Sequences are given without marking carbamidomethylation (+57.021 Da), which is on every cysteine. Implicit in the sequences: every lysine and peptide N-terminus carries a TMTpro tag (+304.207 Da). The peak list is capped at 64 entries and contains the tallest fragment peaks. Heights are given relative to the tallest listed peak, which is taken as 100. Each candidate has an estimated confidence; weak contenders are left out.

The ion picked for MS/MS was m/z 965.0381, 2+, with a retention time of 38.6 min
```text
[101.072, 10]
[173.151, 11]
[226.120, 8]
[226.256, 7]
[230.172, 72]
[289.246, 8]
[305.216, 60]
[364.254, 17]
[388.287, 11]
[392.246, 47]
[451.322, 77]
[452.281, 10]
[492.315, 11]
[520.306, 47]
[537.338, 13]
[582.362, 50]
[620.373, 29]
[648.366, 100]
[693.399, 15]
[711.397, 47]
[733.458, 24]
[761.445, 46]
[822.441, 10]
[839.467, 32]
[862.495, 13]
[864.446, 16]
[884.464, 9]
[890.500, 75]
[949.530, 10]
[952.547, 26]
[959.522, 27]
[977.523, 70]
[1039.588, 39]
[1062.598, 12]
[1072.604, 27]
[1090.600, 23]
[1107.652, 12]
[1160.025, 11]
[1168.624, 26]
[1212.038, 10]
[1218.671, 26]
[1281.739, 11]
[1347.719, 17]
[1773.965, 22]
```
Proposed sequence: SQQLESLQEMK (99%)
Modifications: only the fixed ones; Formula: C70[13C]14H143N17[15N]4O27S; Error: +4.3 ppm; Matched intensity: 81%; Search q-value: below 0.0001; Protein: Rab GTPase-binding effector protein 1 (Rabep1, O35551); Residues: 766-776; Protein's organism: Mus musculus; Observed mass: 1928.062 Da; Order not fixed by the main ion series: none
Matched peaks:
```text
[101.072, 10] "immonium Q"
[173.151, 11] "n/a"
[226.120, 8] "n/a"
[226.256, 7] "n/a"
[230.172, 72] "n/a"
[289.246, 8] "n/a"
[305.216, 60] "intact tag"
[364.254, 17] "a1"
[388.287, 11] "n/a"
[392.246, 47] "b1"
[451.322, 77] "y1"
[452.281, 10] "n/a"
[492.315, 11] "a2"
[520.306, 47] "b2"
[537.338, 13] "n/a"
[582.362, 50] "y2"
[620.373, 29] "a3"
[648.366, 100] "b3"
[693.399, 15] "y3-H2O"
[711.397, 47] "y3"
[733.458, 24] "a4"
[761.445, 46] "b4"
[822.441, 10] "y4-NH3"
[839.467, 32] "y4"
[862.495, 13] "a5"
[864.446, 16] "n/a"
[884.464, 9] "n/a"
[890.500, 75] "b5"
[949.530, 10] "a6"
[952.547, 26] "y5"
[959.522, 27] "b6-H2O"
[977.523, 70] "b6"
[1039.588, 39] "y6"
[1062.598, 12] "n/a"
[1072.604, 27] "b7-H2O"
[1090.600, 23] "b7"
[1107.652, 12] "n/a"
[1160.025, 11] "n/a"
[1168.624, 26] "y7"
[1212.038, 10] "n/a"
[1218.671, 26] "b8"
[1281.739, 11] "n/a"
[1347.719, 17] "b9"
[1773.965, 22] "n/a"
```

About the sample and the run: The sample analysed here came from Mus musculus. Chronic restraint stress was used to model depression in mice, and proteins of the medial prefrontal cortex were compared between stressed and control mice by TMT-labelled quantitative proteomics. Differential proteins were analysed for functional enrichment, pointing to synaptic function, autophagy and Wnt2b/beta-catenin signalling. Sample details: material: medial prefrontal cortex. Protease: trypsin. Acquired on Orbitrap Fusion Lumos.